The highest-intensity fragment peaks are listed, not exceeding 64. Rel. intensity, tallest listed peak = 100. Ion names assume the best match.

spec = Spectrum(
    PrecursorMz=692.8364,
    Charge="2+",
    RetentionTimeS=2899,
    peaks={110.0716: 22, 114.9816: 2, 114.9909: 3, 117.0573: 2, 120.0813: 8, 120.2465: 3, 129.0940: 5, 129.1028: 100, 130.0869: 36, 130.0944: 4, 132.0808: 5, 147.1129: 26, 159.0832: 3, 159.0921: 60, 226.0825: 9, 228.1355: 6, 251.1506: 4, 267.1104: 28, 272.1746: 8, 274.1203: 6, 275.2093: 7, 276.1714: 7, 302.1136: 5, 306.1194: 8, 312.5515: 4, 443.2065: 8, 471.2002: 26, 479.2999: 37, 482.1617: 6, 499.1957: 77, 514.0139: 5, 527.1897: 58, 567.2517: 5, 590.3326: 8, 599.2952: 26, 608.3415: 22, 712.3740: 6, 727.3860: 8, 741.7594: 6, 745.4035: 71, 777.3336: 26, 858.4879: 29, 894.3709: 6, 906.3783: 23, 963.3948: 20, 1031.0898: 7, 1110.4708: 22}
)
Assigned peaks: y1 at 147.1129, y2 at 275.2093, y4 at 479.2999, y5 at 608.3415, y6 at 745.4035, y7 at 858.4879, b2 at 226.0825, b4 at 527.1897, b6 at 777.3336, b7 at 906.3783, b8 at 963.3948, b9 at 1110.4708, y1-H2O at 129.1028, y1-NH3 at 130.0869, y5-H2O at 590.3326, y6-H2O at 727.3860, a4 at 499.1957, LH internal at 251.1506, HE internal at 267.1104, DW-CO internal at 274.1203, FK internal at 276.1714, DW internal at 302.1136, HEGF internal at 471.2002, Imm-H at 110.0716, Imm-F at 120.0813, Imm-W at 159.0921
Candidates, best first:
1. (-17.03)-QNDWLHEGFKK: firm
Modifications: cyclisation to pyroglutamate on the N-terminus | Elemental formula: C64H89N17O18 | Calculated monoisotopic mass: 1383.6571 Da | Precursor mass error: +0.8 ppm | Intensity explained: 85% | Bonds covered: 8 of 10 | From protein: Guanylate-binding protein 6 (GBP6, Q6ZN66) | Precursor neutral mass: 1383.658 Da | Residues whose order the peaks leave open: Q1-N2, D3-W4

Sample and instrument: Derived from Homo sapiens. Fragmentation was carried out by HCD.